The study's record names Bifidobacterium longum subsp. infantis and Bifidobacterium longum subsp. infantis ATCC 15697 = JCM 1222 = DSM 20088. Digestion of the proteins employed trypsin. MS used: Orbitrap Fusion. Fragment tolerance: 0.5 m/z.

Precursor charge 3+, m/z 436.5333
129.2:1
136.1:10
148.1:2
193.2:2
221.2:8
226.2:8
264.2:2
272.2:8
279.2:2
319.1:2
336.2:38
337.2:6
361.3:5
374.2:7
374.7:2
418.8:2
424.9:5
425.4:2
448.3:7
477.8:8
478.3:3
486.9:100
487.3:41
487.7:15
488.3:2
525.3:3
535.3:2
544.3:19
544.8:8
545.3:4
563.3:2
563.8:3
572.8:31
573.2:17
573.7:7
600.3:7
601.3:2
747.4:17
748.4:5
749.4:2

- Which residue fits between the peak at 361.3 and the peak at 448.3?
  For a gap of 87.0, the match is serine (S), with residue mass 87.0.

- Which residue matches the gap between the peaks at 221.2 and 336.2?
  The spacing comes out at 115.0. That corresponds to aspartate (D), residue mass 115.0.

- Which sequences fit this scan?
  1. YGDPKPSDSGER, probability 99%

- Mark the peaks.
  136.1  immonium Y
221.2  b2
272.2  b5-H2O++
336.2  b3
361.3  y3
374.2  y7++
448.3  y4
477.8  y9-H2O++
486.9  y9++
544.3  y10++ or b5-NH3
563.3  y5
563.8  y11-H2O++
572.8  y11++
747.4  y7
748.4  y7 iso1

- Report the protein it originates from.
  Response regulator receiver and ANTAR domain protein (Blon_1744, B7GSY9, Bifidobacterium longum), residues 250 to 261.

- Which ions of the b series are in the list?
  b2 and b3.